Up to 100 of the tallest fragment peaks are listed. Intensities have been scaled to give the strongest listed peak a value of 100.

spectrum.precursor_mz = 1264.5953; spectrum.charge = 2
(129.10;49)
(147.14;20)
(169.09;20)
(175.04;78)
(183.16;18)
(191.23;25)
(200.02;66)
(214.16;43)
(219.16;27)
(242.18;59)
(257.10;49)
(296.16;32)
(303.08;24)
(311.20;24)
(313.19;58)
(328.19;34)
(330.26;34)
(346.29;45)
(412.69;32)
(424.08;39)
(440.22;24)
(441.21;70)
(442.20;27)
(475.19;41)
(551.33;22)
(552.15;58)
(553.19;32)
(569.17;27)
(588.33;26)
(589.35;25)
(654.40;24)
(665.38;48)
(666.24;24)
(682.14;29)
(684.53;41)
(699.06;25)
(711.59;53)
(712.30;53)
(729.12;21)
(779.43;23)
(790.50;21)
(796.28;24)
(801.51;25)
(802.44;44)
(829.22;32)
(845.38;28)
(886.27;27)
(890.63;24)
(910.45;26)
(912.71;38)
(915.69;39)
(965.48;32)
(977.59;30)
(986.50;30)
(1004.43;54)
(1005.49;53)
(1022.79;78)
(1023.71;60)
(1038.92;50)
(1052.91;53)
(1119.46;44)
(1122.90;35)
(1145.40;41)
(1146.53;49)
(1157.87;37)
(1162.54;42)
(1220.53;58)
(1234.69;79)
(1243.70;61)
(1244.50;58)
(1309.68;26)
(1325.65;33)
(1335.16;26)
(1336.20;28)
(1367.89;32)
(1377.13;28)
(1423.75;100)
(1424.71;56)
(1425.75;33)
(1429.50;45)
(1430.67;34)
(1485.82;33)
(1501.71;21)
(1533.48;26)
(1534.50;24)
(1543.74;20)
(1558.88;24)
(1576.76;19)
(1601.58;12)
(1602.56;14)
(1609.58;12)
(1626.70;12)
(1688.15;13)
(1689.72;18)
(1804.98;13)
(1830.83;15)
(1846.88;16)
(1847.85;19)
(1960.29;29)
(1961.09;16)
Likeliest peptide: QLAQQLNMEFYDSDQEIEK[+43.0058]R
ID confidence: 90%
Formula: C107H166N30O39S; Calculated mass: 2527.1649 Da; Explained intensity: 25%; Bond coverage: 13 of 19; Precursor neutral mass: 2527.176 Da; Order taken from the database: Q1-L2, N7-M8, E9-F10, D12-D14, Q15-E16
Assigned peaks: {"175.04": "y1", "214.16": "a2", "242.18": "b2", "296.16": "b3-NH3", "313.19": "b3", "328.19": "y2-H2O", "346.29": "y2", "441.21": "b4", "442.20": "b4 M+1", "475.19": "y3", "551.33": "b5-H2O", "569.17": "b5", "588.33": "y4", "654.40": "a6", "665.38": "b6-NH3", "666.24": "b6-NH3 M+1", "779.43": "b7-NH3", "801.51": "y12²⁺", "845.38": "y6", "910.45": "b8-NH3", "1162.54": "y9", "1325.65": "y10", "1601.58": "y12", "1602.56": "y12 M+1", "1846.88": "y14", "1847.85": "y14 M+1"}

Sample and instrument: Protein cleavage by trypsin. Mass spectrometer: Orbitrap Fusion. Fragmentation method: HCD. Low-resolution MS/MS; allow 0.5 m/z on fragment masses.